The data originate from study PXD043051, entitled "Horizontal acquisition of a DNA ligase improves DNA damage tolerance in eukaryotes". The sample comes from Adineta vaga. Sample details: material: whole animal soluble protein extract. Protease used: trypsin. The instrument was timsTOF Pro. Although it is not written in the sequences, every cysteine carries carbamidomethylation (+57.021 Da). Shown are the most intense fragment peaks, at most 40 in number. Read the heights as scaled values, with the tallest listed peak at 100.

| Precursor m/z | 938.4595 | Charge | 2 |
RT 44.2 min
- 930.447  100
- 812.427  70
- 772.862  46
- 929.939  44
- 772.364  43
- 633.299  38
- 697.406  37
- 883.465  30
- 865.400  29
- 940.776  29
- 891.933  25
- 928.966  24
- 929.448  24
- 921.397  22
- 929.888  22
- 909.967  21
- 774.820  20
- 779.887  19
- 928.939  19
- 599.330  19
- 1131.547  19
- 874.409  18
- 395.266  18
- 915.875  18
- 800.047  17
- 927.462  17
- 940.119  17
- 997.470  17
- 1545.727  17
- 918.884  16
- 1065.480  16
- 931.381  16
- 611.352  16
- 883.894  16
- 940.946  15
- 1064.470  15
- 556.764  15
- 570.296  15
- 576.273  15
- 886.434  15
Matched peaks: {"576.273": "y4", "633.299": "y5 +G", "1064.470": "y9", "697.406": "b6", "812.427": "b7 +D", "883.465": "b8 +A", "772.364": "b14²⁺", "865.400": "b15²⁺ +W", "556.764": "b10-H2O²⁺", "929.448": "precursor-H2O²⁺", "929.939": "precursor-NH3²⁺", "772.862": "b14²⁺+i", "1065.480": "y9+i"}
Ranking: {"RIAQEVDASCLGNEWK": "strong"}
Modifications: only the fixed ones
Molecular formula: C79H126N24O27S
Calculated mass: 1874.8945 Da
Precursor error: +5.3 ppm
Intensity explained: 42%
Bonds covered: 7 of 15
Source protein: 40S ribosomal protein S6 (BJG266_LOCUS12333, A0A814Y8U8)
Location: 31-46
Residues the ladder does not order: R1-V6, S9-L11, N13-E14